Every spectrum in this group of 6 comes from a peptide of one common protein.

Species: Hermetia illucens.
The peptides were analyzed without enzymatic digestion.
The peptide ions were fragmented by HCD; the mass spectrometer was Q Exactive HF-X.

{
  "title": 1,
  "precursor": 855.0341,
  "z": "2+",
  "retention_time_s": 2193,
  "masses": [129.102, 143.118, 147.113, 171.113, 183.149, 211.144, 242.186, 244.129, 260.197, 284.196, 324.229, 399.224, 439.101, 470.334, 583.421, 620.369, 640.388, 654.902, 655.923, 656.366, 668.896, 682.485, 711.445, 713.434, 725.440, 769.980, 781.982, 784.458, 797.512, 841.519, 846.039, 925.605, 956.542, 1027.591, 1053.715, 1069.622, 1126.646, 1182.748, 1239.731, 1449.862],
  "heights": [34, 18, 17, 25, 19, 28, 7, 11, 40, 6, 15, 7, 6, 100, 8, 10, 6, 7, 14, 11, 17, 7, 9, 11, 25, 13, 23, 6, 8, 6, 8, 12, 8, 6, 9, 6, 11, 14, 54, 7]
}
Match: AVIDKEKKDVIPILK - 99%
Peak assignments: 129.102 y1-H2O, 143.118 a2, 147.113 y1, 171.113 b2, 183.149 int(IP-CO), 211.144 int(IP), 242.186 y2-H2O, 244.129 int(DK), 260.197 y2, 284.196 b3, 324.229 int(IPI), 399.224 b4, 470.334 y4, 583.421 y5, 620.369 b11++, 655.923 y11++, 656.366 b6, 668.896 b12++, 682.485 y6, 713.434 y12++, 725.440 b13++, 769.980 y13++, 781.982 b14++, 784.458 b7, 797.512 y7, 925.605 y8, 1053.715 y9, 1126.646 b10, 1182.748 y10, 1239.731 b11, 1449.862 b13

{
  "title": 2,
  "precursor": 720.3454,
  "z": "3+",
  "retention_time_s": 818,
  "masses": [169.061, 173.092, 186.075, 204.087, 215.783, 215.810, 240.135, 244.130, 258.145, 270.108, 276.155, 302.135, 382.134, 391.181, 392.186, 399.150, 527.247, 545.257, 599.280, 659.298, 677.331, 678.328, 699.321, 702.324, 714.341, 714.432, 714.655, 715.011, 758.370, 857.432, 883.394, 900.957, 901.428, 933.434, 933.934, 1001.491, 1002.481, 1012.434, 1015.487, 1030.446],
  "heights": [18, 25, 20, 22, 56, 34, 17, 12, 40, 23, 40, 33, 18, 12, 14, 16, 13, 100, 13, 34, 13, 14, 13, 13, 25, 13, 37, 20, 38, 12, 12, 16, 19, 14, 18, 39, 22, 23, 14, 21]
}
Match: EGGDGTVREEKGSVVNPGDEK - 99%
Peak assignments: 169.061 b2-H2O, 244.130 int(GSV), 258.145 y2-H2O, 270.108 int(PGD), 276.155 y2, 391.181 y3, 399.150 int(PGDE), 527.247 y5-H2O, 545.257 y5, 599.280 b12-H2O++, 659.298 y6, 677.331 y20+++, 714.341 p-H2O+++, 758.370 y7, 857.432 y8, 883.394 b9-H2O, 900.957 y17++, 933.434 b19-H2O++, 933.934 b19-NH3++, 1001.491 y10, 1012.434 b10-H2O, 1015.487 y20++, 1030.446 b10

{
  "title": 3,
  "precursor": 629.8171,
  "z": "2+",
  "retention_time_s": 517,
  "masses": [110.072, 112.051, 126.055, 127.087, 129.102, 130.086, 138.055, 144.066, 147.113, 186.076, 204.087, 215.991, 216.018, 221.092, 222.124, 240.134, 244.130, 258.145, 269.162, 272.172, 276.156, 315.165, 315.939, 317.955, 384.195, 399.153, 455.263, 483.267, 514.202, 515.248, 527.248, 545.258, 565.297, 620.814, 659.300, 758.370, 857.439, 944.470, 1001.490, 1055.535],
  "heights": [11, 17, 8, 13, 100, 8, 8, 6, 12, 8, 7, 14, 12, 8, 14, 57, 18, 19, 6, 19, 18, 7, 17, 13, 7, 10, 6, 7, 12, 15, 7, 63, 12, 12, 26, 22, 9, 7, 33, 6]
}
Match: EKGSVVNPGDEK - 99%
Peak assignments: 129.102 y1-H2O, 130.086 y1-NH3, 147.113 y1, 240.134 b2-H2O, 244.130 int(GSV), 258.145 b2, 276.156 y2, 315.165 b3, 399.153 int(PGDE), 527.248 y5-H2O, 545.258 y5, 565.297 y11++, 620.814 p-H2O++, 659.300 y6, 758.370 y7, 857.439 y8, 944.470 y9, 1001.490 y10

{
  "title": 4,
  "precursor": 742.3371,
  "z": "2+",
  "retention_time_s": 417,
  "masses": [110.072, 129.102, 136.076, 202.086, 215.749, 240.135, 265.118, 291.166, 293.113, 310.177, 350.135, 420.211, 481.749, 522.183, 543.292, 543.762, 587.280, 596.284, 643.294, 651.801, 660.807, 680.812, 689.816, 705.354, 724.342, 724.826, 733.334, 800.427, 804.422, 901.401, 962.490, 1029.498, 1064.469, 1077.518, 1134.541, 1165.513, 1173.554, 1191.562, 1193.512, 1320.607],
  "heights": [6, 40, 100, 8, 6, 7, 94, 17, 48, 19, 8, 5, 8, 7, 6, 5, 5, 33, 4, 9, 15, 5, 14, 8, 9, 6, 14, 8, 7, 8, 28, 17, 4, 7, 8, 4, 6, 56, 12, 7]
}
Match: YEGGDGTVREEKGS - 99%
Peak assignments: 136.076 immonium Y, 265.118 a2, 291.166 y3, 293.113 b2, 350.135 b3, 420.211 y4, 481.749 y9++, 522.183 b5, 543.292 int(REEK), 587.280 y12-H2O++, 596.284 y12++, 651.801 y13-H2O++, 660.807 y13++, 680.812 b13-H2O++, 689.816 b13++, 705.354 y6, 733.334 p-H2O++, 804.422 y7, 962.490 y9, 1064.469 b10, 1077.518 y10, 1134.541 y11, 1165.513 a11, 1173.554 y12-H2O, 1191.562 y12, 1193.512 b11, 1320.607 y13

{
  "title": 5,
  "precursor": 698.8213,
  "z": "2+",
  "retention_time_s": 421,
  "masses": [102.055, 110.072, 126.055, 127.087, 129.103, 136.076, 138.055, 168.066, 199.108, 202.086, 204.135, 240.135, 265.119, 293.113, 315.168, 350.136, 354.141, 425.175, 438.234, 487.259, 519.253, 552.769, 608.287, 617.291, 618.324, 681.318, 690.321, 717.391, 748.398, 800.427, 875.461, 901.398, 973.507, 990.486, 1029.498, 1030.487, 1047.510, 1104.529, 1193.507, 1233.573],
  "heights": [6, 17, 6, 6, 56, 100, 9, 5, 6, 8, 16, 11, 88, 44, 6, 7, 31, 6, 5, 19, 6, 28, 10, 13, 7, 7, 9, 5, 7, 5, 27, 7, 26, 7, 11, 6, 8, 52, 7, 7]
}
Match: YEGGDGTVREEKG - 99%
Peak assignments: 102.055 immonium E, 136.076 immonium Y, 204.135 y2, 265.119 a2, 293.113 b2, 315.168 y3-H2O, 350.136 b3, 438.234 y8++, 552.769 y11++, 608.287 y12-H2O++, 617.291 y12++, 618.324 y5, 717.391 y6, 800.427 y7-H2O, 875.461 y8, 990.486 y9, 1029.498 y10-H2O, 1030.487 y10-NH3, 1047.510 y10, 1104.529 y11, 1193.507 b11, 1233.573 y12

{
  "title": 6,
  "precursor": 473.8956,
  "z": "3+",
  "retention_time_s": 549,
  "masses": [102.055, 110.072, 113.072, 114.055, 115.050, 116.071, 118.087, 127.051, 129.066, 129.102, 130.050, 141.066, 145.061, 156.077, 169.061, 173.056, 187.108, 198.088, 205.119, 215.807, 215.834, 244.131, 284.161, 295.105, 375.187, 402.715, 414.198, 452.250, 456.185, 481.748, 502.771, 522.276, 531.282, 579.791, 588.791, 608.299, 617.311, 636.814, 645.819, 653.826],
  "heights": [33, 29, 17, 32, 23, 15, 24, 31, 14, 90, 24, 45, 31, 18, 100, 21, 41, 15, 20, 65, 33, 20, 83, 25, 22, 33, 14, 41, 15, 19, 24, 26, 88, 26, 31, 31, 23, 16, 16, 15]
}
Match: EGGDGTVREEKGSV - 99%
Peak assignments: 102.055 a1, 115.050 int(GG), 118.087 y1, 127.051 int(GS-H2O), 145.061 int(GS), 169.061 b2-H2O, 173.056 int(GD), 187.108 y2-H2O, 205.119 y2, 244.131 y3-H2O, 402.715 y7++, 452.250 y8++, 502.771 y9++, 522.276 y10-H2O++, 531.282 y10++, 579.791 y11-H2O++, 608.299 y12-H2O++, 617.311 y12++, 636.814 y13-H2O++, 645.819 y13++

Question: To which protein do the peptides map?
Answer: Uncharacterized protein (HERILL_LOCUS137, A0A7R8YL45).

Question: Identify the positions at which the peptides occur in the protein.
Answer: AVIDKEKKDVIPILK (17-31), YEGGDGTVREEKG (46-58), YEGGDGTVREEKGS (46-59), EGGDGTVREEKGSV (47-60), EGGDGTVREEKGSVVNPGDEK (47-67), EKGSVVNPGDEK (56-67).

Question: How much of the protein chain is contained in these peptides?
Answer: 37 of its 123 residues (30%).